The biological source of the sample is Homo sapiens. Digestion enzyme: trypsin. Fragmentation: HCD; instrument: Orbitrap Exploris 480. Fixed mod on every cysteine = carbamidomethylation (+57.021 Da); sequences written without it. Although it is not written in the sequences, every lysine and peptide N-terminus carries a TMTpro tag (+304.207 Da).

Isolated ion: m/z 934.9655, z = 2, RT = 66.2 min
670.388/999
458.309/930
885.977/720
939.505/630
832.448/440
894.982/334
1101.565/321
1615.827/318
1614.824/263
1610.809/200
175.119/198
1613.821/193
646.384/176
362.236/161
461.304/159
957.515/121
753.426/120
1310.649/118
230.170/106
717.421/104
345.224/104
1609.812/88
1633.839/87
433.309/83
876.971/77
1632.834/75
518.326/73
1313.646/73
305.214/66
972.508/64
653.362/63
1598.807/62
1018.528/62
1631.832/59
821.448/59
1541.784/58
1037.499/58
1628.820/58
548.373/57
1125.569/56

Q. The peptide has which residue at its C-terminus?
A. Arginine (R)

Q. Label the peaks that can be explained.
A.
175.119 y1
345.224 y3
458.309 y4
670.388 y6
362.236 b1
461.304 b2
518.326 b3
646.384 b4
717.421 b5
832.448 b6
1018.528 b7
653.362 y6-17
753.426 y7-98
939.505 y8-98
1125.569 y10-98
1310.649 y12-98
1101.565 b8-98
1313.646 b10-98
433.309 a2
885.977 prec-98^2
305.214 whole tag

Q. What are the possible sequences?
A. GVGQADWT(+79.97)PDLGLR
Confidence: very strong, 99%